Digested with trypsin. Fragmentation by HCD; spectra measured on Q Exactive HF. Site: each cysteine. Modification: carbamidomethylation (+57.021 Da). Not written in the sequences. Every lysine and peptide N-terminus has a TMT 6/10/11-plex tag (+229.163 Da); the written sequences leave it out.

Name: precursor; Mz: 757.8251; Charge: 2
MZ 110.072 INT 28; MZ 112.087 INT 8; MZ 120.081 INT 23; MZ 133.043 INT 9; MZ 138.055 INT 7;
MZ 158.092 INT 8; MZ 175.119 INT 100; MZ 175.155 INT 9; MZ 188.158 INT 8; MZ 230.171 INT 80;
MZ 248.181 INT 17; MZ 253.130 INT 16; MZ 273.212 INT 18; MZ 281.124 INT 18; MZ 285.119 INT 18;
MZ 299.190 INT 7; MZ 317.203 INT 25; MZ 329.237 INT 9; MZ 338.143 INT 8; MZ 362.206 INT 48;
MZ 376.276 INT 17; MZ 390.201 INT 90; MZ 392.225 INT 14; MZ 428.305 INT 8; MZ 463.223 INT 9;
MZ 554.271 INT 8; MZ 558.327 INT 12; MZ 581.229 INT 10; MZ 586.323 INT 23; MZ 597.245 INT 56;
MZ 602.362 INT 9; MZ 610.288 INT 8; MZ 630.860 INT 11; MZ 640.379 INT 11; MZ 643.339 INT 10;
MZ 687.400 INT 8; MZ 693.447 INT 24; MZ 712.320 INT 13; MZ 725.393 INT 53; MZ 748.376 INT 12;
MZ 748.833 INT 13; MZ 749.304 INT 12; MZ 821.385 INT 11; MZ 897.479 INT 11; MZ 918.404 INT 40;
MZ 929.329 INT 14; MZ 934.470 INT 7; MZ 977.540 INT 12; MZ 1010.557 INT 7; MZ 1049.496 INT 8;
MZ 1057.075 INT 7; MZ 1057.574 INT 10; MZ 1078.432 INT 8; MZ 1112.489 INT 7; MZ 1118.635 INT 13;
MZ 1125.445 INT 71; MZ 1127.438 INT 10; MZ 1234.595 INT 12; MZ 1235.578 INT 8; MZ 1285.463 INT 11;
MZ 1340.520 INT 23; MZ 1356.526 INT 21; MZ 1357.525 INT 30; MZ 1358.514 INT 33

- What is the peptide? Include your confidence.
  1) CPVGCDCFDR (very strong)

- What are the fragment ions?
  175.119: y1+
597.245: y4+
929.329: y7+
1125.445: y9+
390.201: b1+
586.323: b3+
643.339: b4+
918.404: b6+
1078.432: b7+
1340.520: b9+
158.092: y1-NH3+
362.206: a1+
558.327: a3+
749.304: precursor-NH3++
112.087: Imm-R-NH3
120.081: Imm-F
133.043: Imm-C(cam)
230.171: cleaved tag